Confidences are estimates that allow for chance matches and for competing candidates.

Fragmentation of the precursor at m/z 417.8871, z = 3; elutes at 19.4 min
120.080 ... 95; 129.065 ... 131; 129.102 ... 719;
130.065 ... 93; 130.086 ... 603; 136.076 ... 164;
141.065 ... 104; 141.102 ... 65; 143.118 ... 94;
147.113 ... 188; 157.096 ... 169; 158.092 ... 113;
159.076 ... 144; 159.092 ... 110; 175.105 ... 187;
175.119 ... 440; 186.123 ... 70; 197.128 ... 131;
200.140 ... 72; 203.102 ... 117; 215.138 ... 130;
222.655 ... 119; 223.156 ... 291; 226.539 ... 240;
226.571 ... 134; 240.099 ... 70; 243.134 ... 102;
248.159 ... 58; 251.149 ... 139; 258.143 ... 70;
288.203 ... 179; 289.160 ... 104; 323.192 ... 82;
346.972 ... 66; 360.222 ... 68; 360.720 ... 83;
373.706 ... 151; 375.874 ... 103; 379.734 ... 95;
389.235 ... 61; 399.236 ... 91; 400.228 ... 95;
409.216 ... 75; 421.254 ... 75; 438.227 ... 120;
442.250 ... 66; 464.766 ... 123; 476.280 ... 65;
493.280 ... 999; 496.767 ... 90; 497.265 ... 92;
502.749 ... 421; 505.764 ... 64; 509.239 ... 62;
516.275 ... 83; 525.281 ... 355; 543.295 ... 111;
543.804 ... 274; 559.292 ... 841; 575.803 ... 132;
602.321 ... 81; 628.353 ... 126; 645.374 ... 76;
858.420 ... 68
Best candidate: TTGSM(ox)IGGSLRR
Probability: 99%
Modified residues: oxidation on M5; Molecular formula: C49H90N18O18S; Precursor error: -0.5 ppm; Explained intensity: 33%; Backbone bonds with an ion: 7 of 11; Protein: O-glycosyl hydrolase (Ferpe_0453, H9UAQ0); Protein's organism: Fervidobacterium pennivorans; Observed mass: 1250.639 Da
Peak labels:
mz,ion
175.119,y1
222.655,y3 2+
645.374,y6
323.192,y6 2+
379.734,y7 2+
496.767,y9 2+
525.281,y10 2+
575.803,y11 2+
203.102,b2
158.092,y1-NH3
628.353,y6-NH3
464.766,y9-CH4SO 2+
493.280,y10-CH4SO 2+
516.275,y10-H2O 2+
543.804,y11-CH4SO 2+
175.105,a2
497.265,y9 2+ M+1

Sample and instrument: The sample was taken from Fervidobacterium pennivorans DSM 9078. Enzyme: trypsin. Data acquired on Orbitrap Exploris 480.